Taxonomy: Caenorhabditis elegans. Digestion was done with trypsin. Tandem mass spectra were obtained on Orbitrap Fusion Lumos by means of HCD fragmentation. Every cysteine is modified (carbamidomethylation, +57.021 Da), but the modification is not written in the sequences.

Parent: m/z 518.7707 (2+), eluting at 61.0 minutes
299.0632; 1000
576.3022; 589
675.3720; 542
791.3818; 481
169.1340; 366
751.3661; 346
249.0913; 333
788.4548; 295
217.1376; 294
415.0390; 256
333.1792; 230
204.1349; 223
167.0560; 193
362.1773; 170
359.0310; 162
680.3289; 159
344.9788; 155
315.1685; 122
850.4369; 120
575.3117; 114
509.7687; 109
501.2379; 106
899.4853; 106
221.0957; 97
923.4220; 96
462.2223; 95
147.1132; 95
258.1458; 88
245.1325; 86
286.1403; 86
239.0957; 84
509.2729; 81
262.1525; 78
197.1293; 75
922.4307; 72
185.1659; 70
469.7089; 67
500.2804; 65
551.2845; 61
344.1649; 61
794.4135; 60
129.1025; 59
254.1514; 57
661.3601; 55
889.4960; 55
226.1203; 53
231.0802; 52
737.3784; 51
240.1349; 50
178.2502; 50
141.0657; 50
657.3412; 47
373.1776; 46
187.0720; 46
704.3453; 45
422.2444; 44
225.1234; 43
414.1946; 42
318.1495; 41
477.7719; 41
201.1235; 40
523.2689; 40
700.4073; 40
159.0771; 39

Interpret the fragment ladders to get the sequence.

Neutral precursor mass: 1035.527 Da, from m/z 518.7707 at charge 2+.

y series (read from the C-terminus; start 19.018, water plus a proton):
y1 147.1132: +128.0954 = K
y2 204.1349: +57.0217 = G
y3 333.1792: +129.0443 = E
y 576.3022: +243.1230 = tentatively D + K, or R + S, order unknown
y 675.3720: +99.0698 = V
y 788.4548: +113.0828 = L/I
y 889.4960: +101.0412 = T
Delta (MH+ - last y): 147.04 = M(+15.99)

Reading the b ions from the N-terminus, with a proton (1.007) as the start:
b2 249.0913: +248.0840 = tentatively M(+15.99) + T, order unknown
b3 362.1773: +113.0860 = L/I

These steps get as far as M(+15.99)TLV[gap 243.1230]EGK, leaving the gaps open. L stands for leucine or isoleucine, which have the same mass.

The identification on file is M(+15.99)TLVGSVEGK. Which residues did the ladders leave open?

243.1230 = GSV (calculated 243.122)
Calculated mass 1035.527 Da; observed 1035.527 Da.

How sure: firm
Ions assigned: y1-H2O = 129.10 | y1 = 147.11 | y2 = 204.13 | a2 = 221.10 | b2-H2O = 231.08 | b2 = 249.09 | int VEG = 286.14 | y3-H2O = 315.17 | y3 = 333.18 | b3-H2O = 344.16 | b3 = 362.18 | p-H2O++ = 509.77 | y6 = 576.30 | y7 = 675.37 | y8 = 788.45 | y9 = 889.50